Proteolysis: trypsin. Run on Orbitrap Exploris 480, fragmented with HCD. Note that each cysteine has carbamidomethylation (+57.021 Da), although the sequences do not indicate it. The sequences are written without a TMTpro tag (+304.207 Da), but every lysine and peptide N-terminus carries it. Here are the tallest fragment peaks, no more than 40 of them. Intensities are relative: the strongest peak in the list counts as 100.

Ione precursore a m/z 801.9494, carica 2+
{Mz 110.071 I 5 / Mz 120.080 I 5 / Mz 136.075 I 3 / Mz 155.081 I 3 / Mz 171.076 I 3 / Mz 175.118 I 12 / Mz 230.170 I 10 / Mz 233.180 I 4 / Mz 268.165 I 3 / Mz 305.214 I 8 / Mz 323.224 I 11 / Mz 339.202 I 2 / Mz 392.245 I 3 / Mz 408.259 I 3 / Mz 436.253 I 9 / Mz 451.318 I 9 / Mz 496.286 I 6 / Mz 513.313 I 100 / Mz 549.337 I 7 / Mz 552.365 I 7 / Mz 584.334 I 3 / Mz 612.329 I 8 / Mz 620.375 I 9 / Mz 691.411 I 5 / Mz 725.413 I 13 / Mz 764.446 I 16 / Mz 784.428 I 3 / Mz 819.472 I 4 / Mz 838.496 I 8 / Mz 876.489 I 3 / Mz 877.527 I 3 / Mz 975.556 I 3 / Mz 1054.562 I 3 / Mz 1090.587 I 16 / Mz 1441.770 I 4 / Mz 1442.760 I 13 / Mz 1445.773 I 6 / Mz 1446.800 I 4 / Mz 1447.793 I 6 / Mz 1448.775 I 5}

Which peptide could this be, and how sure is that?
MLAAQGVDPGLAR
Estimated probability: 99%
Other candidates: n/a

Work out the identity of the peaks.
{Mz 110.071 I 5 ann n/a / Mz 120.080 I 5 ann n/a / Mz 136.075 I 3 ann n/a / Mz 155.081 I 3 ann int. PG / Mz 171.076 I 3 ann n/a / Mz 175.118 I 12 ann y1 / Mz 230.170 I 10 ann n/a / Mz 233.180 I 4 ann n/a / Mz 268.165 I 3 ann int. PGL / Mz 305.214 I 8 ann intact tag / Mz 323.224 I 11 ann n/a / Mz 339.202 I 2 ann int. PGLA / Mz 392.245 I 3 ann n/a / Mz 408.259 I 3 ann a1 / Mz 436.253 I 9 ann b1 / Mz 451.318 I 9 ann n/a / Mz 496.286 I 6 ann y5-NH3 / Mz 513.313 I 100 ann y5 / Mz 549.337 I 7 ann b2 / Mz 552.365 I 7 ann n/a / Mz 584.334 I 3 ann n/a / Mz 612.329 I 8 ann n/a / Mz 620.375 I 9 ann b3 / Mz 691.411 I 5 ann b4 / Mz 725.413 I 13 ann n/a / Mz 764.446 I 16 ann n/a / Mz 784.428 I 3 ann y8 / Mz 819.472 I 4 ann b5 / Mz 838.496 I 8 ann n/a / Mz 876.489 I 3 ann b6 / Mz 877.527 I 3 ann n/a / Mz 975.556 I 3 ann b7 / Mz 1054.562 I 3 ann y11 / Mz 1090.587 I 16 ann b8 / Mz 1441.770 I 4 ann n/a / Mz 1442.760 I 13 ann n/a / Mz 1445.773 I 6 ann n/a / Mz 1446.800 I 4 ann n/a / Mz 1447.793 I 6 ann n/a / Mz 1448.775 I 5 ann n/a}

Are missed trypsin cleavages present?
It has none.

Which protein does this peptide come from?
Thymidine phosphorylase (TYMP, P19971), residues 346 to 358.